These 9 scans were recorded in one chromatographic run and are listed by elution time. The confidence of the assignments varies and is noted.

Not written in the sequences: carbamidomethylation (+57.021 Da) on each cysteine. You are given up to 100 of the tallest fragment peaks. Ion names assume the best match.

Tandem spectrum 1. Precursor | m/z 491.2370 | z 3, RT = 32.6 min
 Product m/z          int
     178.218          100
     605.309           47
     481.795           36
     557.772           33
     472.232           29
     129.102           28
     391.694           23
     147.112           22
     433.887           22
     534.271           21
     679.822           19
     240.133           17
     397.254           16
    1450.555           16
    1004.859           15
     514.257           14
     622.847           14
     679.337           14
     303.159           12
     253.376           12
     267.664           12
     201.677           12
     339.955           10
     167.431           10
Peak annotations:
- y1, 147.112
- y4, 534.271
- y5, 605.309
- y5^2, 303.159
- y9^2, 514.257
- y10^2, 557.772
- y1-H2O, 129.102
Sequence: DK[GG]SHEGVACVQK
Match probability: 90%
PTMs: a diglycine remnant of ubiquitin on K2
Chemical formula: C59H98N20O22S

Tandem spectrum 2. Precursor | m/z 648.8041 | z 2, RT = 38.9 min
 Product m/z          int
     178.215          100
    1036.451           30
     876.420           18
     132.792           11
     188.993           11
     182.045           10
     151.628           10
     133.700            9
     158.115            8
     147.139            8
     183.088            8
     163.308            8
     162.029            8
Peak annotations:
- y6, 876.420
- y7, 1036.451
Sequence: LFCTDK[GG]NER
Match probability: 90%
PTMs: a diglycine remnant of ubiquitin on K6
Chemical formula: C53H85N17O19S

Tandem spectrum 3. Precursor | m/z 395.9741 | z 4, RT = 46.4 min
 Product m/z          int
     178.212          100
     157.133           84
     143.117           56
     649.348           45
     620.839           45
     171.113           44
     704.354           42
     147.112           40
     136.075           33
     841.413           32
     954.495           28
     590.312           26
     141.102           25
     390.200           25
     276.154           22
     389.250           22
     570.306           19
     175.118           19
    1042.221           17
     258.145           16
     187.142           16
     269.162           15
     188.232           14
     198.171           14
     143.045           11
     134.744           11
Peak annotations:
- y1, 147.112
- y2, 276.154
- y3, 390.200
- y5, 590.312
- y6, 704.354
- y7, 841.413
- y8, 954.495
- y10^2, 649.348
- b2, 171.113
- y2-H2O, 258.145
- a2, 143.117
Sequence: VALTK[GG]LHNSLNEK
Match probability: 99%
PTMs: a diglycine remnant of ubiquitin on K5
Chemical formula: C68H117N21O22

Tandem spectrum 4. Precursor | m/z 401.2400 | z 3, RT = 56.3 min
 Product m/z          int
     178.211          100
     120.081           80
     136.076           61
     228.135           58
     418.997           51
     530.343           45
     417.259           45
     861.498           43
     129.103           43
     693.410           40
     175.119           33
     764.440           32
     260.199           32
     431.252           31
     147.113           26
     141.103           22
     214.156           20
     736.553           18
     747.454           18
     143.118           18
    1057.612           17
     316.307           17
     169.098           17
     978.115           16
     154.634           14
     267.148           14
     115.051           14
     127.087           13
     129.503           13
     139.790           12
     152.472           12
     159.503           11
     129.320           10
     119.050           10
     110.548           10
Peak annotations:
- y1, 175.119
- y2, 417.259
- y3, 530.343
- y4, 693.410
- y5, 764.440
- y6, 861.498
- y6^2, 431.252
- b2, 228.135
- immonium Y, 136.076
Sequence: VQLPAYLK[GG]R
Match probability: 99%
PTMs: a diglycine remnant of ubiquitin on K8
Chemical formula: C55H92N16O14

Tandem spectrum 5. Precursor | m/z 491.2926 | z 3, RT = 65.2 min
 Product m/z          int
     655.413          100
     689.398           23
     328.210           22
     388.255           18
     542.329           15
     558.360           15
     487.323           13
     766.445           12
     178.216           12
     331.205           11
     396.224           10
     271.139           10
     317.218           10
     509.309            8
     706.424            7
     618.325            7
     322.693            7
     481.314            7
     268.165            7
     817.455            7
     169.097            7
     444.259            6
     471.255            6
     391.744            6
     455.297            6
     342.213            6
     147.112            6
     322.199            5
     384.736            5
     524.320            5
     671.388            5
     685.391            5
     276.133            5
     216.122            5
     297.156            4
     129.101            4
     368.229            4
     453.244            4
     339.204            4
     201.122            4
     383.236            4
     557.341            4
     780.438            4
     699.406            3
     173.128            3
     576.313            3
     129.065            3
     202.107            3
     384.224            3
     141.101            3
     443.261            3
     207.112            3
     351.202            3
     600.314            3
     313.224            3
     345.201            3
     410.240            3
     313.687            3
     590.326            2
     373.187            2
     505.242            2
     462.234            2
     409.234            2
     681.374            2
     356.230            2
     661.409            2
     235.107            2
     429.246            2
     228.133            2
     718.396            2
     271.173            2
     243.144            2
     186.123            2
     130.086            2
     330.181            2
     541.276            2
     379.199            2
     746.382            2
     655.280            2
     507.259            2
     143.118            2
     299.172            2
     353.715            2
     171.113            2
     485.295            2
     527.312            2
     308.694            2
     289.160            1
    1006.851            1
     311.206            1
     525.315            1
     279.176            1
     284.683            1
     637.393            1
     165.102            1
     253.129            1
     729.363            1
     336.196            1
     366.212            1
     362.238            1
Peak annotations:
- y1, 147.112
- y3, 317.218
- y4, 388.255
- y5, 487.323
- y6, 558.360
- y7, 655.413
- y7^2, 328.210
- b2, 342.213
- b3, 455.297
- b4, 542.329
- b5, 689.398
- b5^2, 345.201
- b6, 817.455
- b6^2, 409.234
- y1-H2O, 129.101
- y1-NH3, 130.086
- y6-NH3^2, 271.173
- y8-NH3, 766.445
- b4-H2O, 524.320
- b5-H2O, 671.388
- b5-H2O^2, 336.196
- int. AG, 129.065
- int. PA-CO, 141.101
- int. AV-CO, 143.118
- int. PA, 169.097
- int. AV, 171.113
- int. IS-CO, 173.128
- int. IS, 201.122
- int. SF-CO, 207.112
- int. VAG, 228.133
- int. SF, 235.107
- int. PAV, 268.165
- int. FQ, 276.133
- int. QPA, 297.156
- int. AVAG, 299.172
- int. PAVA, 339.204
- int. K[GG]I, 356.230
- int. FQP, 373.187
- int. QPAV, 396.224
- int. K[GG]IS, 443.261
- int. PAVAGI, 509.309
- int. K[GG]ISF, 590.326
Sequence: VK[GG]ISFQPAVAGIK
Match probability: 99%
PTMs: a diglycine remnant of ubiquitin on K2
Chemical formula: C68H114N18O18

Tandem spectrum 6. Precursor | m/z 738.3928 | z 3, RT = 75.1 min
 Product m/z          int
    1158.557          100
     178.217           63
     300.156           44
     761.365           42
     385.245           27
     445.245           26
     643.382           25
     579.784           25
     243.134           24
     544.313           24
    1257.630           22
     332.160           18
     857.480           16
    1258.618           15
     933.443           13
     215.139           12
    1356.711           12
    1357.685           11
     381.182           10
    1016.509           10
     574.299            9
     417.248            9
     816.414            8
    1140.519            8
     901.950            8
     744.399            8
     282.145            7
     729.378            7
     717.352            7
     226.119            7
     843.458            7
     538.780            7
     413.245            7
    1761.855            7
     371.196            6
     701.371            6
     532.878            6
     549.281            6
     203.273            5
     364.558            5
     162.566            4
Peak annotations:
- y3, 549.281
- y5, 761.365
- y5^2, 381.182
- y7, 933.443
- y9, 1158.557
- y9^2, 579.784
- y10, 1257.630
- y11, 1356.711
- b2, 243.134
- b3, 300.156
- b4, 413.245
- b7, 744.399
- b8, 857.480
- b3-H2O, 282.145
- a2, 215.139
- a4, 385.245
- int. PQ, 226.119
- int. PAY, 332.160
- int. IPAY, 445.245
- int. PAYIV, 544.313
- int. PAYIVV, 643.382
Sequence: LEGIPAYIVVPQTAPDCK[GG]K
Match probability: 95%
PTMs: a diglycine remnant of ubiquitin on K18
Chemical formula: C99H161N25O30S

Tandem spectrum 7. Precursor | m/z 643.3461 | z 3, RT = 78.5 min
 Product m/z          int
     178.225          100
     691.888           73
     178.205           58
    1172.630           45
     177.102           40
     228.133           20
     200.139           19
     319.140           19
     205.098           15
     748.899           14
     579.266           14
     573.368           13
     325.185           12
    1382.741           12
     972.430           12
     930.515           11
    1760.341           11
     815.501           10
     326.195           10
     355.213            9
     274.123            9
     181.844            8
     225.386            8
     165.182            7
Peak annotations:
- y4, 573.368
- y6, 815.501
- y7, 930.515
- y9, 1172.630
- y11^2, 691.888
- y12^2, 748.899
- b2, 205.098
- b3, 319.140
- a2, 177.102
- int. NL-CO, 200.139
- int. NL, 228.133
- int. LNP, 325.185
Sequence: GFNLNPLNQDELK[GG]ALK
Match probability: 90%
Other contenders: GFNLNPLNQDELKALK[GG], probability 10%
PTMs: a diglycine remnant of ubiquitin on K13
Chemical formula: C85H138N24O27

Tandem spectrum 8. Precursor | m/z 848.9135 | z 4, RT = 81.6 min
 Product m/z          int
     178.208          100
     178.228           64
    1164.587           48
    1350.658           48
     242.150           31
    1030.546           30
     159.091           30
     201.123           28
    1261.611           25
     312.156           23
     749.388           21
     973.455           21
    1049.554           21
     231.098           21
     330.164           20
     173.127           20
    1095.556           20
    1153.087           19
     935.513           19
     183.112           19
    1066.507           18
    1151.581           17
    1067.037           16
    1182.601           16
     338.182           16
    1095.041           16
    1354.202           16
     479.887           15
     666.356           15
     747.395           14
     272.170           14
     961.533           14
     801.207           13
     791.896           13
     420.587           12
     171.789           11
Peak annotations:
- y2, 338.182
- y7, 935.513
- y8, 1049.554
- y9, 1164.587
- y10, 1350.658
- y18^2, 1095.041
- b2, 201.123
- b3, 330.164
- b2-H2O, 183.112
- b3-H2O, 312.156
- a2, 173.127
- immonium W, 159.091
Sequence: VTEIQDWSASSPHSAAYVLWDNGAK[GG]NLYR
Match probability: 90%
PTMs: a diglycine remnant of ubiquitin on K25
Chemical formula: C151H222N42O48

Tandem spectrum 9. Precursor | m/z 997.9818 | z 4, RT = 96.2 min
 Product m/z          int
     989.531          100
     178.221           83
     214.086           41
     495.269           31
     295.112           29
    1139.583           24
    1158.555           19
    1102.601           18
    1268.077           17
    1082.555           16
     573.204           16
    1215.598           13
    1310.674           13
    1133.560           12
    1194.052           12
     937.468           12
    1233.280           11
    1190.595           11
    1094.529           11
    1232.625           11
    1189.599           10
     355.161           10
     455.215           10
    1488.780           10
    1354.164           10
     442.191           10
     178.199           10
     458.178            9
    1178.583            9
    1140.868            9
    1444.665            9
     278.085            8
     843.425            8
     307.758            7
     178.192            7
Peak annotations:
- y8, 989.531
- y8^2, 495.269
- y9, 1102.601
- y19^2, 1189.599
- y20^2, 1310.674
- y27^3, 1139.583
- b2, 295.112
- b3, 458.178
- b4, 573.204
- int. PEQ, 355.161
- int. DPQT, 442.191
- int. PLDE, 455.215
Sequence: FM[Oxidation]YDPQTDQNIK[GG]INDRFEFPEQLPLDEFLQK
Match probability: 60%
Other contenders: something unlisted, probability 40%

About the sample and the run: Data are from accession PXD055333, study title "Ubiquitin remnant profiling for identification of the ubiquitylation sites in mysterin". The sample was prepared from Homo sapiens. Proteins were proteolysed with trypsin. Fragmentation: HCD; instrument: Orbitrap Fusion Lumos.